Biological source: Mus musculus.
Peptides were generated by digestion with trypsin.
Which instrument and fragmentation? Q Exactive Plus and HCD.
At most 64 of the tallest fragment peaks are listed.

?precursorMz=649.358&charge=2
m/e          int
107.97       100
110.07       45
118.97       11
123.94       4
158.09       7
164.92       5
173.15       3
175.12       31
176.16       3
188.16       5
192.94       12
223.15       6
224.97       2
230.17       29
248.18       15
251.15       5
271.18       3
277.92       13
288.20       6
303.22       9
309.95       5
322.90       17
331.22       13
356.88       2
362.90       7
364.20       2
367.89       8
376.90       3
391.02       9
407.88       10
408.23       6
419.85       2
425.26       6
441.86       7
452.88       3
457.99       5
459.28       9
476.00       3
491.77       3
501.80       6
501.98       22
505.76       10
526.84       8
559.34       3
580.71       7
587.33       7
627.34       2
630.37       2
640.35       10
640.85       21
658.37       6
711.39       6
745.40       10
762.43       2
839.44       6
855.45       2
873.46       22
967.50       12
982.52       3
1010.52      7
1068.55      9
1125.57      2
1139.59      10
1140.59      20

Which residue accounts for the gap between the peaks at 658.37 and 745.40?
Gap: 87.03 | Match: serine (S) | Residue mass: 87.03

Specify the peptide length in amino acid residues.
The peptide is 9 residues long.

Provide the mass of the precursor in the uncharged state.
Result 1296.701 Da; calc: (m/z − 1.00728) × 2.

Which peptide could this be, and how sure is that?
1. [+229.1629]-TQQASQHIR (prob. 0.99)

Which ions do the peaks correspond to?
- imm. H, 110.07
- y1-NH3, 158.09
- y1, 175.12
- intact tag, 230.17
- y2-NH3, 271.18
- y2, 288.20
- a1, 303.22
- b1, 331.22
- y3-NH3, 408.23
- y3, 425.26
- b2, 459.28
- b7(2+), 505.76
- a3, 559.34
- b3, 587.33
- a4, 630.37
- y5, 640.35
- parent-NH3(2+), 640.85
- b4, 658.37
- y6, 711.39
- b5, 745.40
- y7, 839.44
- b6-H2O, 855.45
- b6, 873.46
- y8, 967.50
- a7, 982.52
- b7, 1010.52

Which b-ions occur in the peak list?
b1, b2, b3, b4, b5, b6 and b7.

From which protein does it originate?
La-related protein 7 (Larp7, Q05CL8), residues 557 to 565.

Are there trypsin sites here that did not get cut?
Zero missed sites.